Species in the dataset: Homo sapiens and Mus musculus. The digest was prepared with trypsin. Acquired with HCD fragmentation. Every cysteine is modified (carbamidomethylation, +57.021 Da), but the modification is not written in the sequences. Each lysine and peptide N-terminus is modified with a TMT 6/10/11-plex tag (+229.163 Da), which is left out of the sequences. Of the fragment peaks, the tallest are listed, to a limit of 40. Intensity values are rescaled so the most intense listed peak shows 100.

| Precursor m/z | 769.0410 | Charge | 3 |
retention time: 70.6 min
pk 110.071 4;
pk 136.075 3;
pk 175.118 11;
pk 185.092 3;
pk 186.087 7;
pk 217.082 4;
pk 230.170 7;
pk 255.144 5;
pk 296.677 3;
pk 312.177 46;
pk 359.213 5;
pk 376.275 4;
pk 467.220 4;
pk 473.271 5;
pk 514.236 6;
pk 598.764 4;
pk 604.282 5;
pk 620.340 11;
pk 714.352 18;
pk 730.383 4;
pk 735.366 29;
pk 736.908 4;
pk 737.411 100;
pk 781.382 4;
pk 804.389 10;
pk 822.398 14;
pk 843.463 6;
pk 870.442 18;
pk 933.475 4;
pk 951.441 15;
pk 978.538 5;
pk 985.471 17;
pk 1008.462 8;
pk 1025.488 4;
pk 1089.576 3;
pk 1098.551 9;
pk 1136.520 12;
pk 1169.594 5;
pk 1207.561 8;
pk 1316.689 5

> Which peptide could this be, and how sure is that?
1) GWFDSEGQALDGVSISDHR (0.99)

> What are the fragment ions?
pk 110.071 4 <Imm-H>;
pk 136.075 3 <?>;
pk 175.118 11 <y1>;
pk 185.092 3 <?>;
pk 186.087 7 <int. GQ>;
pk 217.082 4 <int. SE>;
pk 230.170 7 <intact tag>;
pk 255.144 5 <?>;
pk 296.677 3 <?>;
pk 312.177 46 <y2>;
pk 359.213 5 <?>;
pk 376.275 4 <?>;
pk 467.220 4 <?>;
pk 473.271 5 <b2>;
pk 514.236 6 <y4>;
pk 598.764 4 <?>;
pk 604.282 5 <?>;
pk 620.340 11 <b3>;
pk 714.352 18 <y6>;
pk 730.383 4 <?>;
pk 735.366 29 <b4>;
pk 736.908 4 <?>;
pk 737.411 100 <?>;
pk 781.382 4 <?>;
pk 804.389 10 <b5-H2O>;
pk 822.398 14 <b5>;
pk 843.463 6 <?>;
pk 870.442 18 <y8>;
pk 933.475 4 <?>;
pk 951.441 15 <b6>;
pk 978.538 5 <?>;
pk 985.471 17 <y9>;
pk 1008.462 8 <b7>;
pk 1025.488 4 <?>;
pk 1089.576 3 <?>;
pk 1098.551 9 <y10>;
pk 1136.520 12 <b8>;
pk 1169.594 5 <y11>;
pk 1207.561 8 <b9>;
pk 1316.689 5 <?>

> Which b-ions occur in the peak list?
b2, b3, b4, b5, b6, b7, b8 and b9.